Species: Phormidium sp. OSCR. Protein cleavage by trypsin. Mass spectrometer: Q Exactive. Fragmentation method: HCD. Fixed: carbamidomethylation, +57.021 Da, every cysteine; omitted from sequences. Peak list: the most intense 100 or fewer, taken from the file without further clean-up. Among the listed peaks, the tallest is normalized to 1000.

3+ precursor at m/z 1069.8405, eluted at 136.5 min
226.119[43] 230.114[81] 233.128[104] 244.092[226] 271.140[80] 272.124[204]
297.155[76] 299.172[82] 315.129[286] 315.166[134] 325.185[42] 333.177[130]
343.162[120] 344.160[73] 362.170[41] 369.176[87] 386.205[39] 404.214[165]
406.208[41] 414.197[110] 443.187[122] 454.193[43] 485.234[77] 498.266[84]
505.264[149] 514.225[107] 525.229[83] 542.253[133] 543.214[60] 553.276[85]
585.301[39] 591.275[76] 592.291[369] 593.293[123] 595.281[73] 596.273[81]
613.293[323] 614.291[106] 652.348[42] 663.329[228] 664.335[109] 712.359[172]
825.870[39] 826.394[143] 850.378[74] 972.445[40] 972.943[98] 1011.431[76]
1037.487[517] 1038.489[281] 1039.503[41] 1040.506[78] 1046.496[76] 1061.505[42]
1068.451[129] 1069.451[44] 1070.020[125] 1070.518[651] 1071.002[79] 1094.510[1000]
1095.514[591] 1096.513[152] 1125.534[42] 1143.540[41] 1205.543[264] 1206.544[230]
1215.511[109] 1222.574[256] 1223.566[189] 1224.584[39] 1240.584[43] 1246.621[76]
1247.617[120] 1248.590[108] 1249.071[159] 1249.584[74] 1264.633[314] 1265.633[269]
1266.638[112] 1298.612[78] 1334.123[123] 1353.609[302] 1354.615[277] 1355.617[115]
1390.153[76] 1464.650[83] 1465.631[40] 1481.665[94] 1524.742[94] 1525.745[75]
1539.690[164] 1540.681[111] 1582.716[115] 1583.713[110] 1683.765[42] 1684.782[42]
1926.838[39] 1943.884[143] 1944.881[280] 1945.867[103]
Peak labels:
mz,ion
333.177,y3
404.214,y4
505.264,y5
592.291,y6
663.329,y7
826.394,y8
1037.487,y10
1094.510,y11
1222.574,y12
1353.609,y13
1481.665,y14
1582.716,y15
1683.765,y16
1943.884,y18
972.445,y18(2+)
1248.590,y22(2+)
272.124,b3
343.162,b4
414.197,b5
542.253,b6
613.293,b7
712.359,b8
1264.633,b12
1524.742,b14
315.166,y3-18
386.205,y4-18
1205.543,y12-17
1464.650,y14-17
1926.838,y18-17
525.229,b6-17
595.281,b7-18
596.273,b7-17
1246.621,b12-18
1247.617,b12-17
1125.534,b21-18(2+)
585.301,a7
230.114,int TQ
244.092,int DGA
271.140,int AAQ
299.172,int QAV
315.129,int DGAA
344.160,int PYT-18
362.170,int PYT
406.208,int YNK
553.276,int YNKF
591.275,int PYTTQ
593.293,y6 13C
614.291,b7 13C
664.335,y7 13C
1038.489,y10 13C
1095.514,y11 13C
1096.513,y11 13C2
1206.544,y12-17 13C
1265.633,b12 13C
1266.638,b12 13C2
1354.615,y13 13C
1355.617,y13 13C2
1525.745,b14 13C
1583.713,y15 13C
1684.782,y16 13C
1944.881,y18 13C
Call: VDGAAQAVYNKFPYTTQMQGPNYASTAEGK
Est. probability: 99%
Modifications: none | Matched intensity: 73% | Bond coverage: 20 of 29 | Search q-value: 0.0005 | Stretches of unproven order: V1-G3, Y9-F12, P13-Y14, P21-N22, E28-K30